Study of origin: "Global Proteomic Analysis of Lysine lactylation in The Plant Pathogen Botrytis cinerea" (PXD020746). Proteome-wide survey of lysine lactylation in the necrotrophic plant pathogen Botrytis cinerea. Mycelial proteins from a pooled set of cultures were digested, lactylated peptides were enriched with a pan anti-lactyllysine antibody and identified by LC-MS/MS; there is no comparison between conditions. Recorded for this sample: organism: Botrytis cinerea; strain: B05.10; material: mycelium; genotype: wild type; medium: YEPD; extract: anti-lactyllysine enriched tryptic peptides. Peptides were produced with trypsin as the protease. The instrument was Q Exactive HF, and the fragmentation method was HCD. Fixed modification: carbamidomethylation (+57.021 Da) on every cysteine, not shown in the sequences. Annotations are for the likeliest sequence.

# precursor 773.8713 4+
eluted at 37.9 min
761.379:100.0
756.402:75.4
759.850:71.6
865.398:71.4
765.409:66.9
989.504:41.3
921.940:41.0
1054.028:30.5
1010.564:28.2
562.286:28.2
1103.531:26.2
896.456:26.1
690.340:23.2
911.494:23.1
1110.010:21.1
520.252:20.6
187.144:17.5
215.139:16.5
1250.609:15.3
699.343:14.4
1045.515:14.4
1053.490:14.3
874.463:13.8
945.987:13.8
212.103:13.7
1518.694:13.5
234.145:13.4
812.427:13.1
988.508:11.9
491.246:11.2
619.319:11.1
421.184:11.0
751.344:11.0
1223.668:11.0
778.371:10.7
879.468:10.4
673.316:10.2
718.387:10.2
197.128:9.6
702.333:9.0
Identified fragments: 234.145 = y2 +SK, 491.246 = y4 +QE, 562.286 = y5 +A, 690.340 = y6 +Q, 761.379 = y7 +A, 874.463 = y8 +I, 988.508 = y9 +N, 1103.531 = y10 +D, 1250.609 = y11 +F, 879.468 = b8, 702.333 = b13++, 1518.694 = b14 +D, 759.850 = b14++, 865.398 = b16++ +PN, 921.940 = b17++ +L, 1110.010 = b20++ +FDN, 673.316 = y6-NH3, 751.344 = b14-NH3++, 187.144 = int(TL-CO), 197.128 = int(TL-H2O), 212.103 = int(PN), 215.139 = int(TL)
ID: ATLTHNQLHSGDQDPNLFDNIAQAQESK (90%)
Modified residues: none
Mass error: -1.1 ppm
Matched intensity: 56%
Backbone bonds with an ion: 13 of 27
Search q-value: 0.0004
Residues the ladder does not order: A1-L8, H9-Q13, P15-N16, Q25-E26, S27-K28